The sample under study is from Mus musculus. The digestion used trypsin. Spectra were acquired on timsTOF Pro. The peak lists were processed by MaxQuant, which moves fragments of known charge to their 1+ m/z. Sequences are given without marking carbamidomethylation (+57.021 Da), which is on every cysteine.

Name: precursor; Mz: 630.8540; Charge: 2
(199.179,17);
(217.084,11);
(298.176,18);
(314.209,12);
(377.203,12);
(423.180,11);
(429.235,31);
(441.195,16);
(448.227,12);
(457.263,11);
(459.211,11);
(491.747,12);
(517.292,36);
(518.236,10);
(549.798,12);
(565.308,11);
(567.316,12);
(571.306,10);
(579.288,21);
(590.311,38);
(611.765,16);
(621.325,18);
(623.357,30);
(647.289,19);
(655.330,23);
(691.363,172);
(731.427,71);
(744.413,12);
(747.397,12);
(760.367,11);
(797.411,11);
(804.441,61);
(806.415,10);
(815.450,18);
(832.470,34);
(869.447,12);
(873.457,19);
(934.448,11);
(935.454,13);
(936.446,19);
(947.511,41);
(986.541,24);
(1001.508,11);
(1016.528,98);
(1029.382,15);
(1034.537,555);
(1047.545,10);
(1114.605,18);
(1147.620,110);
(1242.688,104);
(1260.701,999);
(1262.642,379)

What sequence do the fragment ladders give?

A neutral mass of 1259.693 Da follows from the precursor at m/z 630.8540 with charge 2+.

y-ion ladder, read starting at the C-terminus, from H2O plus a proton (19.018):
y(n) 517.292: +498.274 = a gap, not read here
y(n) 731.427: +214.135 = a gap that could be L/I + T
y(n) 832.470: +101.043 = T
y(n) 947.511: +115.041 = D
y(n) 1034.537: +87.026 = S
y(n) 1147.620: +113.083 = L/I
Delta mass, final y ion to intact peptide (MH+): 113.08 = L/I

b-ion series, N-terminus onward, starting at 1.007 (a proton):
b(n) 314.209: +313.202 = a gap, not read here
b(n) 429.235: +115.026 = D
b(n) 744.413: +315.178 = a gap, not read here
b(n) 873.457: +129.044 = E
b(n) 986.541: +113.084 = L/I
b(n) 1114.605: +128.064 = Q
Remaining mass between the last b ion and MH+ - H2O: 128.09 = K

Result: LLSDT<214.135>ELQK, incomplete where a mass is shown. I and L are not distinguished.

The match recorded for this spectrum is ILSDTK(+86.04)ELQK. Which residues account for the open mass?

214.135 = K(+86.04) (calculated 214.132)
Its calculated mass is 1259.697 Da, and the precursor gives 1259.693.

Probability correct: 0.90
Matched peaks: a2 (199.179), b3 (314.209), b4 (429.235), int(K(+86.04)EL) (457.263), y4 (517.292), y9-H2O 2+ (565.308), y5 (731.427), b6 (744.413), y6-NH3 (815.450), y6 (832.470), b7 (873.457), y7 (947.511), b8 (986.541), y8-H2O (1016.528), y8 (1034.537), b9 (1114.605), y9 (1147.620), parent (1260.701)